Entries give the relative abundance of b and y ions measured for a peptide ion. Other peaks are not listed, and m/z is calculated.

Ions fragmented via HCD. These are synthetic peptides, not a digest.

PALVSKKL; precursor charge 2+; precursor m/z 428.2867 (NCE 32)
132.102 10 y1
169.097 100 b2
260.197 39 y2
282.181 43 b3
362.739 11 b7(2+)
379.760 2 y7(2+)
381.250 8 b4
388.292 14 y3
468.282 4 b5
475.324 29 y4
574.392 34 y5
596.377 4 b6
687.476 36 y6
724.472 2 b7
758.513 39 y7

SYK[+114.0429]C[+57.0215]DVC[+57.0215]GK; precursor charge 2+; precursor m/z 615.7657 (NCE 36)
147.113 10 y1
204.134 34 y2
251.103 8 b2
364.165 73 y3
463.233 32 y4
490.718 16 y7(2+)
493.241 32 b3
572.250 7 y8(2+)
578.260 28 y5
738.291 100 y6
980.429 48 y7

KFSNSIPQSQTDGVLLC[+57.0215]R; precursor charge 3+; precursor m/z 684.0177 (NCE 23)
175.119 3 y1
335.150 10 y2
448.234 20 y3
451.740 4 b8(2+)
467.245 4 y8(2+)
477.246 2 b4
495.256 6 b9(2+)
531.274 5 y9(2+)
559.285 4 b10(2+)
561.318 40 y4
564.278 4 b5
574.790 5 y10(2+)
609.809 12 b11(2+)
667.323 4 b12(2+)
677.362 97 b6
687.346 100 y12(2+)
695.833 6 b13(2+)
717.408 26 y6
743.888 2 y13(2+)
745.368 8 b14(2+)
774.414 2 b7
801.910 3 b15(2+)
832.435 27 y7
902.473 14 b8
933.482 34 y8
989.505 6 b9
1061.541 5 y9
1117.564 5 b10
1148.573 9 y10
1373.684 2 y12

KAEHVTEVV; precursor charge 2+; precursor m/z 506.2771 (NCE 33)
118.086 67 y1
200.139 4 b2
217.155 35 y2
283.158 5 b5(2+)
329.182 5 b3
333.682 23 b6(2+)
398.203 100 b7(2+)
447.738 36 b8(2+)
466.241 17 b4
565.309 37 b5
666.357 12 b6
795.400 67 b7
894.468 20 b8

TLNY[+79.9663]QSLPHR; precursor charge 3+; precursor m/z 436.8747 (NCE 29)
175.119 24 y1
205.119 9 y3(2+)
215.139 14 b2
312.178 9 y2
329.182 2 b3
409.231 100 y3
522.315 6 y4
572.212 8 b4
609.347 19 y5
700.270 4 b5
737.405 10 y6
787.302 1 b6

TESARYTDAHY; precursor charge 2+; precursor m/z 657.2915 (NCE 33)
182.081 5 y1
231.098 9 b2
318.130 2 b3
319.140 25 y2
390.177 15 y3
462.707 4 b8(2+)
542.246 7 y9(2+)
566.755 19 b10(2+)
606.252 2 y5
708.331 1 b6
769.315 1 y6
809.379 3 b7
924.406 100 b8
925.416 28 y7
995.443 84 b9
996.453 22 y8
1083.485 5 y9
1132.502 2 b10

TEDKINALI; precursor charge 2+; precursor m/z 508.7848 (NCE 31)
132.102 38 y1
231.098 25 b2
245.186 20 y2
346.124 6 b3
386.695 10 b7(2+)
474.219 3 b4
587.304 10 b5
701.346 11 b6
772.384 100 b7
786.472 26 y7
885.468 16 b8
915.515 3 y8

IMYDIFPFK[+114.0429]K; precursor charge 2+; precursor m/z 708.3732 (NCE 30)
147.113 4 y1
245.132 40 b2
389.251 13 y2
390.724 1 y5(2+)
408.195 3 b3
523.222 24 b4
536.319 6 y3
586.311 4 y8(2+)
633.372 100 y4
636.306 5 b5
651.831 3 y9(2+)
780.440 66 y5
783.375 2 b6
893.524 21 y6
1008.551 30 y7
1171.615 56 y8
1302.655 8 y9

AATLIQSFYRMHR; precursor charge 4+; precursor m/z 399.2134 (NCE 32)
143.081 19 b2
175.119 76 y1
244.129 49 b3
312.178 4 y2
357.213 14 b4
381.695 17 y5(2+)
443.218 18 y3
455.229 31 y6(2+)
498.745 100 y7(2+)
562.775 70 y8(2+)
619.317 56 y9(2+)
675.859 19 y10(2+)

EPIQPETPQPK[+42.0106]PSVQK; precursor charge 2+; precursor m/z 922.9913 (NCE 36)
147.113 4 y1
227.103 22 b2
275.171 9 y2
340.187 9 b3
374.240 6 y3
461.272 6 y4
468.245 12 b4
525.801 4 y9(2+)
558.325 100 y5
576.325 3 y10(2+)
689.372 1 y12(2+)
728.430 5 y6
795.388 1 b7
825.483 83 y7
953.541 1 y8
1020.500 1 b9
1050.594 41 y9
1151.642 12 y10
1280.684 3 y11
1377.737 39 y12

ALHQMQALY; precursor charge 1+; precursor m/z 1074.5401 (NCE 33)
185.128 1 b2
295.165 1 y2
322.187 95 b3
450.246 100 b4
494.261 2 y4
581.286 51 b5
625.301 1 y5
709.345 68 b6
753.360 2 y6
780.382 71 b7
890.419 15 y7
893.466 23 b8

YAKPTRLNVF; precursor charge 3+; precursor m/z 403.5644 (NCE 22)
166.086 67 y1
235.108 6 b2
265.155 3 y2
359.206 1 b6(2+)
363.203 1 b3
415.748 1 b7(2+)
472.769 81 b8(2+)
487.793 3 y8(2+)
522.303 100 b9(2+)
523.311 14 y9(2+)
846.483 2 y7
944.531 4 b8

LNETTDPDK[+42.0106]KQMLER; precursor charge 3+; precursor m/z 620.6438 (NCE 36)
175.119 30 y1
228.134 24 b2
304.162 3 y2
417.246 5 y3
487.776 29 y7(2+)
545.290 12 y8(2+)
548.286 18 y4
593.816 100 y9(2+)
676.345 28 y5
701.853 5 y11(2+)
752.377 9 y12(2+)
804.440 21 y6
816.898 9 y13(2+)
974.545 16 y7
1089.572 11 y8
1186.625 38 y9

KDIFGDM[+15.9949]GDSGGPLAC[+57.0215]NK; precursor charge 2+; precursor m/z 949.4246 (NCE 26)
147.113 6 y1
244.129 30 b2
261.156 42 y2
357.213 36 b3
421.186 96 y3
492.223 72 y4
504.282 49 b4
676.330 89 b6
697.787 8 y14(2+)
702.360 30 y6
739.335 8 b15(2+)
759.382 30 y7
771.322 23 y15(2+)
816.403 9 y8
823.365 8 b7
827.864 28 y16(2+)
876.372 11 b17(2+)
885.377 23 y17(2+)
903.435 100 y9
995.414 79 b9
1018.462 11 y10
1075.484 47 y11
1082.446 9 b10
1139.467 9 b11
1196.489 49 b12
1222.519 70 y12
1337.546 8 y13
1394.568 49 y14
1406.626 26 b14
1477.663 38 b15
1541.636 11 y15
1637.693 6 b16